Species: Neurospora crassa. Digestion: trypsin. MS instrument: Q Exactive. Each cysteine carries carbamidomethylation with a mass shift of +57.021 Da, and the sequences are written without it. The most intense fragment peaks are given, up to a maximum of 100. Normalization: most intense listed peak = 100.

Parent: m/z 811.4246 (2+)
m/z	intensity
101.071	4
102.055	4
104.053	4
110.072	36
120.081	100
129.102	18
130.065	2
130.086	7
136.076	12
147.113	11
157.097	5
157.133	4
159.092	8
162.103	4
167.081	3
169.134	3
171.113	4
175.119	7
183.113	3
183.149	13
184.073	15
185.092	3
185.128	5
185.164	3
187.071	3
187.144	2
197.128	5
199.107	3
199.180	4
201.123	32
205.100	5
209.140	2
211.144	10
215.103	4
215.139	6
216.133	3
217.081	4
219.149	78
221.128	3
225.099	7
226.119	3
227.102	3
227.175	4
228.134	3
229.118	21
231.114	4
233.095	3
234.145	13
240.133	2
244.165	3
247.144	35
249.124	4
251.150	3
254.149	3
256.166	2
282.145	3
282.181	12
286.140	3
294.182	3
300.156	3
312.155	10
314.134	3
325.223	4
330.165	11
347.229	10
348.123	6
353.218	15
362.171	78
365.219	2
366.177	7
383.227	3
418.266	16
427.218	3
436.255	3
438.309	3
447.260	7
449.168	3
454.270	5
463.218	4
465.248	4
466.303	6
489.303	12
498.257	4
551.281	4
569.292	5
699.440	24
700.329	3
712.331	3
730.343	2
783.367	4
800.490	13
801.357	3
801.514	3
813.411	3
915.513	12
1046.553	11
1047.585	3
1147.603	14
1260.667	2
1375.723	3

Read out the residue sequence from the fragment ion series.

Precursor (2+) at m/z 811.4246: neutral mass 1620.835 Da.

The y-ion series, read from the C-terminus, with a start of 19.018 (water plus a proton):
y1 147.113: +128.095 = K
y2 234.145: +87.032 = S
y3 347.229: +113.084 = L/I
y4 418.266: +71.037 = A
y5 489.303: +71.037 = A
y7 699.440: +210.137 = a gap, perhaps L/I + P
y8 800.490: +101.050 = T
y9 915.513: +115.023 = D
y10 1046.553: +131.040 = M
y11 1147.603: +101.050 = T
y13 1375.723: +228.120 = a gap, perhaps D + L/I, or E + V
MH+ - last y ion: 246.12 = a gap, perhaps F + V, or M(+15.99) + V

Reading from the N-terminal end, the b series starts at a proton (1.007):
b2 247.144: +246.137 = a gap, perhaps F + V
b3 362.171: +115.027 = D

From b 362.171, y 1147.603 and the neutral mass: 113.08 = L/I

The steps fix <246.137>DLTMDT<210.137>AALSK, where a mass stands for residues that they leave open. Leu and Ile weigh the same, so both are written L.

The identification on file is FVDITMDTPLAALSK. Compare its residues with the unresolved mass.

246.137 = FV (calculated 246.137)
210.137 = PL (calculated 210.137)
The whole peptide comes to 1620.843 Da, against 1620.835 measured.

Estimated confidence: confident, 99%
Annotated peaks: 104.05 immonium M, 120.08 immonium F, 129.10 y1-H2O, 130.09 y1-NH3, 147.11 y1, 157.13 internal LA-CO, 171.11 internal TP-CO, 183.11 internal LS-H2O, 183.15 internal PL-CO, 185.13 internal LA, 187.14 internal IT-CO, 197.13 internal IT-H2O, 199.11 internal TP, 201.12 internal LS, 205.10 internal TM-CO, 211.14 internal PL, 215.10 internal VD, 215.14 internal IT, 216.13 y2-H2O, 217.08 internal DT, 219.15 a2, 229.12 internal DI, 233.10 internal TM, 234.15 y2, 247.14 b2, 256.17 internal LAA, 282.18 internal PLA, 312.16 internal DIT-H2O, 314.13 internal DTP, 330.17 internal DIT, 347.23 y3, 348.12 internal TMD, 353.22 internal PLAA, 362.17 b3, 383.23 internal TPLA, 418.27 y4, 427.22 internal DTPL, 449.17 internal TMDT, 466.30 internal PLAAL, 489.30 y5, 699.44 y7, 800.49 y8, 915.51 y9, 1046.55 y10, 1147.60 y11, 1375.72 y13